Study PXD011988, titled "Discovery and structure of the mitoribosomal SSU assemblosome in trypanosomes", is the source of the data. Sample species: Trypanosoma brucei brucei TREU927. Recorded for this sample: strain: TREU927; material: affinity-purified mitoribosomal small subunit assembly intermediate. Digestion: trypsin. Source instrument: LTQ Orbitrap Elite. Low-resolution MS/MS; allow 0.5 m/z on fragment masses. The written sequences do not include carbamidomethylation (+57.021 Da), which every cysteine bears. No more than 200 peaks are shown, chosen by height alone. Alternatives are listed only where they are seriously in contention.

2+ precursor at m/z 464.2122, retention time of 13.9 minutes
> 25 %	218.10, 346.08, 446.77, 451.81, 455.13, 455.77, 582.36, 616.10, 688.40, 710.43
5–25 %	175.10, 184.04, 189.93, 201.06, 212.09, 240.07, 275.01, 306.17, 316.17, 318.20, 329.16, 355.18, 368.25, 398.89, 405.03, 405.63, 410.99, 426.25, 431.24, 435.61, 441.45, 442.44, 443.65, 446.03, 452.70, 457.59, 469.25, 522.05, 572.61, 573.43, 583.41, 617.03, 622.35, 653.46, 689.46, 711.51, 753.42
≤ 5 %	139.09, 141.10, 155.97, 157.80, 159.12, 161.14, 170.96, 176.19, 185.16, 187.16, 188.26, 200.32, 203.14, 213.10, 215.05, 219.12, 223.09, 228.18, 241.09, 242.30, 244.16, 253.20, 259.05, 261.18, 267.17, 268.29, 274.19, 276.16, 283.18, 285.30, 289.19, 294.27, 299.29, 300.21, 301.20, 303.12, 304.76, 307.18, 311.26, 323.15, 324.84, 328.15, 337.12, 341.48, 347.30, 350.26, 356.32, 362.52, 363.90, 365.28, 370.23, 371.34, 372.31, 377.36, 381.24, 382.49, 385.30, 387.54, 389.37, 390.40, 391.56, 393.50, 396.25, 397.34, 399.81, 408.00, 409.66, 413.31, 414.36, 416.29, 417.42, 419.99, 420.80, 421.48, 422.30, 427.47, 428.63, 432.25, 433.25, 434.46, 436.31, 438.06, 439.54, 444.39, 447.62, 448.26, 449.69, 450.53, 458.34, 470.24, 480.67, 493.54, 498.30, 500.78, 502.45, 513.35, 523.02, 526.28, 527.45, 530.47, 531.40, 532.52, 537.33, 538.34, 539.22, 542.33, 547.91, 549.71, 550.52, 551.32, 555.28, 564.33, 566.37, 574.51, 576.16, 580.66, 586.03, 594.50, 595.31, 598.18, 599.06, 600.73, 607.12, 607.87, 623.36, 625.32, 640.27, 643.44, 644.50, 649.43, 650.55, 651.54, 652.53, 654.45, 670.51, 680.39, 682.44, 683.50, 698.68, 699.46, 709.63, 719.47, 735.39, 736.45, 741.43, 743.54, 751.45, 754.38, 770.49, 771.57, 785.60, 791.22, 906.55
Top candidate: GCGALYMR [secure, 99%]
Modified residues: only the fixed ones; Formula: C38H62N12O11S2; Calculated monoisotopic mass: 926.4102 Da; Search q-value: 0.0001; Taxon: Trypanosoma brucei; Precursor neutral mass: 926.410 Da; Residues whose order the peaks leave open: G1-C2
Peak identities: 710.43 is y6; 455.13 is prec-H2O²⁺; 218.10 is b2; 582.36 is y4; 346.08 is b4; 653.46 is y5; 306.17 is y2; 469.25 is y3; 431.24 is a5; 711.51 is y6 M+1; 175.10 is y1; 318.20 is a4; 753.42 is b7; 622.35 is b6; 583.41 is y4 M+1; 470.24 is y3 M+1; 754.38 is b7 M+1; 735.39 is b7-H2O; 289.19 is y2-NH3; 623.36 is b6 M+1; 736.45 is b7-H2O M+1; 654.45 is y5 M+1